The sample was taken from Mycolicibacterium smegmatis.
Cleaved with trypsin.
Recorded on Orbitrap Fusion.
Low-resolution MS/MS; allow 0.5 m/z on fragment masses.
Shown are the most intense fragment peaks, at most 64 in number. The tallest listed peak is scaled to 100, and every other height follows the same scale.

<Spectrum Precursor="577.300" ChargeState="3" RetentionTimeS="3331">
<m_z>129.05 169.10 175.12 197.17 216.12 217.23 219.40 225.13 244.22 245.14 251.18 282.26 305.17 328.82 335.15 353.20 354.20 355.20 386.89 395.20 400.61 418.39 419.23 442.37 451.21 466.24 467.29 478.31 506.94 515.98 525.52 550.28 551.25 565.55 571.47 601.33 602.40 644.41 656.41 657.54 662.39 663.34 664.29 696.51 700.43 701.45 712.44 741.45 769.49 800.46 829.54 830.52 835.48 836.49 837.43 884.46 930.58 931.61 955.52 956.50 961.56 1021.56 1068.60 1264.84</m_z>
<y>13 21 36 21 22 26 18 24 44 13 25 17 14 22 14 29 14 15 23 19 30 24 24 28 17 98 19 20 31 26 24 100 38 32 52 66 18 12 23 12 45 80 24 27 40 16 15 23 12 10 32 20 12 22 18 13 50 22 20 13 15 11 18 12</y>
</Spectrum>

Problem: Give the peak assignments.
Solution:
mz,ion
175.12,y1
601.33,y5
700.43,y6
829.54,y7
930.58,y8
466.24,y8++
550.28,b4
663.34,b5
800.46,b6
451.21,b7++
515.98,b8++
565.55,b9++
884.46,b7-NH3
442.37,b7-H2O++
506.94,b8-H2O++
769.49,b13-H2O++
129.05,a1
525.52,y13+++ or y9-H2O++
571.47,p-H2O+++
551.25,b4 iso1
602.40,y5 iso1
664.29,b5 iso1
701.45,y6 iso1
830.52,y7 iso1
931.61,y8 iso1

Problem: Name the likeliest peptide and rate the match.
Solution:
1. RYDDLHTEVALLER - 99%

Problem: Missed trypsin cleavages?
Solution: Number missed: 1, directly after R1.

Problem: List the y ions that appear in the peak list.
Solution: y1, y5, y6, y7 and y8.

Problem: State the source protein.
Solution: Uncharacterized protein MSMEG_2731/MSMEI_2664 (MSMEG_2731, A0QVX6), residues 97 to 110.

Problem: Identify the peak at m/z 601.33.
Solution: mz=601.33; ion=y5; description=the last 5 residues (ALLER), charge 1+